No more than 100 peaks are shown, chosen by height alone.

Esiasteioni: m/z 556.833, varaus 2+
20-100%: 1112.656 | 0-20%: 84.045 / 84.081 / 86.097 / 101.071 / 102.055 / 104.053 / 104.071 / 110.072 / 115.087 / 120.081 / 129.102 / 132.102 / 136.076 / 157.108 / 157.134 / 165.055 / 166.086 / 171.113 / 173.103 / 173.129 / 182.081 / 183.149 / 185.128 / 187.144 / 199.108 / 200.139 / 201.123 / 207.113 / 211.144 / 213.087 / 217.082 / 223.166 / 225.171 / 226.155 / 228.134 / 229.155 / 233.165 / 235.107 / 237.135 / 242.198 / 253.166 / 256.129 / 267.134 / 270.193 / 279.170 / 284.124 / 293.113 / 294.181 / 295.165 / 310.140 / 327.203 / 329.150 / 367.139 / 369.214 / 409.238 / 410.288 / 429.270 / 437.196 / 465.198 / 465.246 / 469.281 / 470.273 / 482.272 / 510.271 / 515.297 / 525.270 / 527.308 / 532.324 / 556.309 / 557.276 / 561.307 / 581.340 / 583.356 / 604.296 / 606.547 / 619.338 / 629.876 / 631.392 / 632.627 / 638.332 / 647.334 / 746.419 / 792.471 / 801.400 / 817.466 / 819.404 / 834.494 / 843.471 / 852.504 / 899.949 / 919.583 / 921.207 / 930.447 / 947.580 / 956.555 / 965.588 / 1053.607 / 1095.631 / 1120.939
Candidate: RLPDVPRIF (0.99)
PTMs: none; Elemental formula: C52H85N15O12; Theoretical neutral mass: 1111.6502 Da; Intensity explained: 59%; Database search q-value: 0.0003; Protein's organism: Homo sapiens; Observed mass: 1111.651 Da; Order taken from the database: P6-R7
Peak identities: 86.097 [Imm-L/I], 120.081 [Imm-F], 166.086 [y1], 242.198 [a2], 253.166 [b2-17], 270.193 [b2], 279.170 [y2], 409.238 [b7-17^2+], 465.246 [b4-17], 470.273 [y8-17^2+], 482.272 [b4], 515.297 [y4-17], 532.324 [y4], 581.340 [b5], 631.392 [y5], 746.419 [y6], 817.466 [b7-17], 834.494 [b7], 843.471 [y7], 919.583 [a8], 947.580 [b8], 956.555 [y8], 1112.656 [p]

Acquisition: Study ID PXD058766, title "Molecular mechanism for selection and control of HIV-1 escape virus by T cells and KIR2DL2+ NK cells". Species in the dataset: Homo sapiens and Human immunodeficiency virus 1. The sample: strain: CD4.221-C*12:02; material: B lymphoblastoid cells; treatment: HIV-1 NL4-3 PolV472A infection; genotype: virus Pol V472A mutant; time: 3 days post infection; extract: HLA class I peptides (W6/32 immunoprecipitation); fraction: even fraction pool. Digestion enzyme: none used. Note that the instrument was Q Exactive HF.